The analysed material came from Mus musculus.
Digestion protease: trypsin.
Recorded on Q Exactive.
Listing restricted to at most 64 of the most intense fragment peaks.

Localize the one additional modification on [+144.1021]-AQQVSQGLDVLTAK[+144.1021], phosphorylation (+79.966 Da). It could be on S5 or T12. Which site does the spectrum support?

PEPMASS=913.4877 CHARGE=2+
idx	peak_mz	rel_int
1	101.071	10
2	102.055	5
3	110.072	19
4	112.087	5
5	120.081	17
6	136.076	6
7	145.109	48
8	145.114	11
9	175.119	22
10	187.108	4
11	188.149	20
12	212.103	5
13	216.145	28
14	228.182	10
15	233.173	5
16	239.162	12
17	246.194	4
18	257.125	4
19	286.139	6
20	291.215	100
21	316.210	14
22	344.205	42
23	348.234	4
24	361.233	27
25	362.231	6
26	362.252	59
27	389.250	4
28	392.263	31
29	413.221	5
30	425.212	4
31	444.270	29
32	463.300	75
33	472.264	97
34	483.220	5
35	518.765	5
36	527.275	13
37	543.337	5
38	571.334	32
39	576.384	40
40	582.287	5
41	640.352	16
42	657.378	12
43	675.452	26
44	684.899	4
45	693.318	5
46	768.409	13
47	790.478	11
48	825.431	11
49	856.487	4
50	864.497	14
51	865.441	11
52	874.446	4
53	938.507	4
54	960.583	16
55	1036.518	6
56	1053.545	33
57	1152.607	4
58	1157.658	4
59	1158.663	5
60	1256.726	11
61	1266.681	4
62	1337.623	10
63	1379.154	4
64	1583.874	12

With the modification at S5, the peptide reads [+144.1021]-AQQVS[+79.9663]QGLDVLTAK[+144.1021]. The ion evidence from y3 at 463.300, y4 at 576.384 and y5 at 675.452 matches a modified S5 and not a modification on T12.

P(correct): 99%
Peak annotations: 291.215 y1 +K[+144.1021]; 362.252 y2 +A; 463.300 y3 +T; 576.384 y4 +L; 675.452 y5 +V; 790.478 y6 +D; 960.583 y8 +GL; 216.145 b1 +[+144.1021]-A; 344.205 b2 +Q; 472.264 b3 +Q; 571.334 b4 +V; 1157.658 y10-H3PO4; 1256.726 y11-H3PO4; 640.352 b5-H3PO4; 768.409 b6-H3PO4; 825.431 b7-H3PO4; 1053.545 b9-H3PO4; 1152.607 b10-H3PO4; 188.149 a1; 316.210 a2; 444.270 a3; 543.337 a4; 864.497 p-H3PO4^2; 257.125 QQ internal; 286.139 GLD internal; 101.071 Q immonium; 145.109 tag ion; 1158.663 y10-H3PO4+i